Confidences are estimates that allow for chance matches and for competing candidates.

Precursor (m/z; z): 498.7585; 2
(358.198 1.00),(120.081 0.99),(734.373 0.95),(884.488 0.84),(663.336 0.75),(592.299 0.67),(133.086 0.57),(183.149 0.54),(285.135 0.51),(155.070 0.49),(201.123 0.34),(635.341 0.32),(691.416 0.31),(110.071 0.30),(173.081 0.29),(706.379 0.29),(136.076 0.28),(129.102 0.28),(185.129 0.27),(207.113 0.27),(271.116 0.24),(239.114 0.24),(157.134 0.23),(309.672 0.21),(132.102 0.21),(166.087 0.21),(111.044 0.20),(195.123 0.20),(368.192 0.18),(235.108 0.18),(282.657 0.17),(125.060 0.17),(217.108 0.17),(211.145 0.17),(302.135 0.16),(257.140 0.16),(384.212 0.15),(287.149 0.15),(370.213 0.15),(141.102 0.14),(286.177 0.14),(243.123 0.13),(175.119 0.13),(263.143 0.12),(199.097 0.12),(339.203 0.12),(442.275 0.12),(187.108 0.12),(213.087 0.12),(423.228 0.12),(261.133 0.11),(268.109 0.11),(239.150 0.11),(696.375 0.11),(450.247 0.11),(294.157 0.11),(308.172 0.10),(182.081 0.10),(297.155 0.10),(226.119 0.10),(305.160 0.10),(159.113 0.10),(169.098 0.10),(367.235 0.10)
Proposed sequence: FHLGHAAML
Probability: 99%
Modified residues: none; Error: +1.3 ppm; Intensity explained: 32%; Backbone bonds with an ion: 5 of 8; Observed mass: 995.502 Da; Order taken from the database: F1-H2, L3-H5
Interpreted peaks:
| m/z | ion |
|---|---|
| 110.07 | immonium H |
| 120.08 | immonium F |
| 132.10 | y1 |
| 257.14 | a2 |
| 263.14 | y2 |
| 285.14 | b2 |
| 308.17 | int HLG |
| 592.30 | b5 |
| 635.34 | a6 |
| 663.34 | b6 |
| 706.38 | a7 |
| 734.37 | b7 |

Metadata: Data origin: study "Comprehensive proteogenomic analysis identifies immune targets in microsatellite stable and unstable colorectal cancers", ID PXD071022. The sample was prepared from Homo sapiens. Sample details: material: primary tumor tissue (colon); clinical group: colorectal adenocarcinoma; extract: HLA class I peptides (W6/32 immunoprecipitation). No digest: the peptides were measured without adding a protease. Spectrometer: Orbitrap Ascend.